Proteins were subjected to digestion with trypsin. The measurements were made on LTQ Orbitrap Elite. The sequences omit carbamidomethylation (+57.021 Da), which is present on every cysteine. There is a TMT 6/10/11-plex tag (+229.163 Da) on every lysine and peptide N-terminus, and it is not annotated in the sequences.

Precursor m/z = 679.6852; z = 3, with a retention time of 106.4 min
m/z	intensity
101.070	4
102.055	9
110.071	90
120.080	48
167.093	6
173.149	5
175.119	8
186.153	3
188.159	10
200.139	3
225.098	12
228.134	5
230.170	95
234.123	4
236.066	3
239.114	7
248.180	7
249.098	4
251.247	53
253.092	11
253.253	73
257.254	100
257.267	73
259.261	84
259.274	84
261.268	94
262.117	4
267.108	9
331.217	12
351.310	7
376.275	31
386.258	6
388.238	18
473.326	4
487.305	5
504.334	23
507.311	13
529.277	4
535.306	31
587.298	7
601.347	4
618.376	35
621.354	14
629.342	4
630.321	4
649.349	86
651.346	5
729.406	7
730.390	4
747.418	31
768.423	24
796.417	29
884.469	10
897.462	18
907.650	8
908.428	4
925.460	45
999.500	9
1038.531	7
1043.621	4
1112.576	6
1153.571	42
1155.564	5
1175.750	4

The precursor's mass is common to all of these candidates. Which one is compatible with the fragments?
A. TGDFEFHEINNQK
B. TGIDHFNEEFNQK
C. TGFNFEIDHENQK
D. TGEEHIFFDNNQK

C
Totals of matched b and y ions: 5 for A, 5 for B, 13 for C and 5 for D.

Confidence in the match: confident
Interpreted peaks:
* 101.070 = imm Q
* 102.055 = imm E
* 110.071 = imm H
* 120.080 = imm F
* 230.170 = cleaved tag
* 331.217 = b1
* 376.275 = y1
* 388.238 = b2
* 487.305 = y2-17
* 504.334 = y2
* 507.311 = a3
* 535.306 = b3
* 601.347 = y3-17
* 618.376 = y3
* 621.354 = a4
* 649.349 = b4
* 729.406 = y4-18
* 730.390 = y4-17
* 747.418 = y4
* 768.423 = a5
* 796.417 = b5
* 884.469 = y5
* 897.462 = a6
* 908.428 = b6-17
* 925.460 = b6
* 999.500 = y6
* 1153.571 = b8